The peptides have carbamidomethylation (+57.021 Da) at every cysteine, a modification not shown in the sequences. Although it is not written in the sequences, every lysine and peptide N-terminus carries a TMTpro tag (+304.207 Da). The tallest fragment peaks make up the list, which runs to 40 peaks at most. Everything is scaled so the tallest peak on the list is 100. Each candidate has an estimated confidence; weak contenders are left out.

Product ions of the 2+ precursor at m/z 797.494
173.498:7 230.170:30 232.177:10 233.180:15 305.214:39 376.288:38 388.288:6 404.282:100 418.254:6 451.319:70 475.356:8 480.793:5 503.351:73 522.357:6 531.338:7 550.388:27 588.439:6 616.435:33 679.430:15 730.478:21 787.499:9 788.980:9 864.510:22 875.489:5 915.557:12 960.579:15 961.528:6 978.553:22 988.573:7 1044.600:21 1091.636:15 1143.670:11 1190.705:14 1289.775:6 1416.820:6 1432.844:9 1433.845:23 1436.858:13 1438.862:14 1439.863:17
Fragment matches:
  451.32 y1
  550.39 y2
  679.43 y3
  864.51 y5
  978.55 y6
  1091.64 y7
  1190.71 y8
  404.28 b1
  503.35 b2
  616.44 b3
  730.48 b4
  787.50 b5
  915.56 b6
  1044.60 b7
  1143.67 b8
  961.53 y6-NH3
  376.29 a1
  475.36 a2
  588.44 a3
  788.98 precursor-NH3++
  305.21 cleaved tag
Rank 1: VVINGQEVK
Chance of being right: 0.99
Other candidates: none found
Modified residues: only the fixed ones
Formula: C59[13C]14H126N14[15N]4O20
Theoretical neutral mass: 1592.9747 Da
Intensity explained: 73%
Species: Rattus norvegicus
Neutral mass: 1592.973 Da
Order taken from the database: none

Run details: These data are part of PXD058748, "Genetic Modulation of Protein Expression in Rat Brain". In terms of species, the sample is from Rattus norvegicus. Sample conditions: material: whole brain. Digestion enzyme: trypsin. Instrument = Orbitrap Fusion; fragmentation = HCD.